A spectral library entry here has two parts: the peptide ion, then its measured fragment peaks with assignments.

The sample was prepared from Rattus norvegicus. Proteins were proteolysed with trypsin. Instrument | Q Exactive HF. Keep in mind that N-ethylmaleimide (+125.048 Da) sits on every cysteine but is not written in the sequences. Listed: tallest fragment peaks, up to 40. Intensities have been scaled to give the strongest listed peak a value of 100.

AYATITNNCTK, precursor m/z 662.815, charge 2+
102.055;14
110.072;30
120.081;12
129.102;100 y(1)-H2O
130.086;8 y(1)-NH3
136.076;49 Y immonium
147.113;18 y(1)
173.128;22
175.119;26
201.123;21
207.113;48 a(2)
209.128;11
216.135;7
231.124;14
235.106;36 b(2)
244.165;7
254.150;9
290.143;7
306.146;7 b(3)
314.134;12
315.202;11
590.260;6 y(4)
599.802;16
604.326;9
653.337;13
653.830;9
704.303;7 y(5)
788.458;11
805.347;23 y(6)
851.457;8
856.948;6
865.953;8
880.465;7
886.445;10
918.429;10 y(7)
930.001;10
977.531;22
988.575;15
1019.479;12 y(8)
1090.515;11 y(9)
How sure: near certain, 99%

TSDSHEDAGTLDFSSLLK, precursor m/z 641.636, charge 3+
136.076;18
147.113;32 y(1)
161.092;19 a(2)
169.133;11
175.119;10
178.053;15
183.148;12
185.165;11
187.144;17 y(3)++
189.087;14 b(2)
191.118;9
201.122;12 int. SL
229.117;10 int. LD
235.107;19 int. FS
254.150;9
260.197;26 y(2)
263.102;19 int. DF
373.278;9 y(3)
419.152;12
460.312;18 y(4)
461.257;9
469.168;10 int. DSHE
528.201;11 b(5)
532.235;15
534.733;15
547.345;33 y(5)
606.244;9 b(12)-H2O++
657.243;13 b(6)
694.412;51 y(6)
772.273;23 b(7)
809.439;100 y(7)
843.311;20 b(8)
882.315;13 b(9)-H2O
900.330;33 b(9)
921.506;23
922.521;30 y(8)
925.509;12
926.519;13
983.366;40 b(10)-H2O
1001.378;25 b(10)
How sure: near certain, 99%

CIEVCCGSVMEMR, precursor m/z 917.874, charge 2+
129.102;17
136.075;10
175.119;23 y(1)
201.068;12 a(1)
201.122;14
242.149;6
245.076;12
254.149;7
269.095;81
297.089;31
302.478;7
304.096;10
306.158;26 y(2)
314.152;52 a(2)
342.147;44 b(2)
426.131;42
435.201;12 y(3)
443.195;6 a(3)
462.266;8
471.189;69 b(3)
479.194;7
497.207;7
525.199;7
566.239;22 y(4)
570.257;14 b(4)
665.305;12 y(5)
752.340;7 y(6)
809.362;33 y(7)
828.502;8
943.515;7
1037.415;47 y(8)
1072.567;8
1201.607;11
1265.475;100 y(9)
1288.634;29
1290.626;6
1364.544;36 y(10)
1401.708;7
1475.580;7 y(11)-H2O
1493.591;19 y(11)
How sure: very likely, 90%

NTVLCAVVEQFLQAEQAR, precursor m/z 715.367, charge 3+
171.076;17
171.112;13 int. AV
173.128;16 int. TV-CO
175.118;43 y(1)
178.053;22
188.102;25 a(2)
198.085;13 b(2)-H2O
201.122;22 int. TV
216.098;44 b(2)
228.134;11
229.117;17 int. VE
240.096;22 int. EQ-H2O
254.149;12
258.107;17 int. EQ
297.155;27 b(3)-H2O
315.165;31 b(3)
342.145;14 int. LC
342.673;11 y(6)-H2O++
374.213;30 y(3)
399.170;13 int. CAV
413.185;17 int. LCA
503.258;41 y(4)
504.252;12
512.253;14 int. VLCA
574.292;92 y(5)
684.329;15
685.327;34 y(6)-NH3
702.352;100 y(6)
709.328;17 b(6)-H2O
710.316;14 b(6)-NH3
727.340;23 b(6)
809.380;27 b(7)-NH3
815.438;77 y(7)
826.406;19 b(7)
908.460;15 b(8)-NH3
962.503;49 y(8)
1073.555;11
1090.554;20 y(9)
1219.599;27 y(10)
1318.663;20 y(11)
How sure: near certain, 99%

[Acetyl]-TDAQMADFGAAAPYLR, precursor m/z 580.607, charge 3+
120.081;62 F immonium
126.055;12
129.102;12
136.076;13 Y immonium
144.065;11 b(1)
159.076;12 int. DA-CO
161.074;29
171.149;10
175.119;22 y(1)
186.087;10
187.071;13 int. DA
189.069;10
200.103;15 int. AQ
241.081;49 b(2)-H2O
259.092;11 b(2)
261.124;10 int. PY
274.663;29 y(4)++
302.135;15 a(3)
305.160;11
315.129;12 int. DAQ
330.129;36 b(3)
333.155;9
451.269;11 y(3)
458.186;18 b(4)
531.292;13 y(4)-NH3
548.318;100 y(4)
589.226;12 b(5)
614.356;11
619.354;39 y(5)
690.390;42 y(6)
761.430;15 y(7)
795.422;13
818.450;35 y(8)
908.503;18
929.539;12
965.516;13 y(9)
1007.574;16
1080.541;11 y(10)
1120.655;17
1151.584;9 y(11)
How sure: near certain, 99%

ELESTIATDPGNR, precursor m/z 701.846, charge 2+
102.055;10 a(1)
129.102;18
147.113;9
169.097;13
175.119;11 y(1)
178.053;58
197.128;13
215.139;23 a(2)
218.149;8
225.123;13 b(2)-H2O
238.118;9
243.133;13 b(2)
256.128;20
289.186;13
339.167;11
346.208;35
354.166;12 b(3)-H2O
357.177;9
370.172;11
388.182;11
396.188;11
414.197;13
443.236;100 y(4)
447.256;34
449.213;14
457.239;18
467.224;25
485.234;50
520.250;24
528.277;19
534.287;50
538.262;24
556.272;43
574.282;22
605.322;15
666.355;11
684.366;45
730.347;25 y(7)
843.430;12 y(8)
1031.515;9 y(10)
How sure: near certain, 99%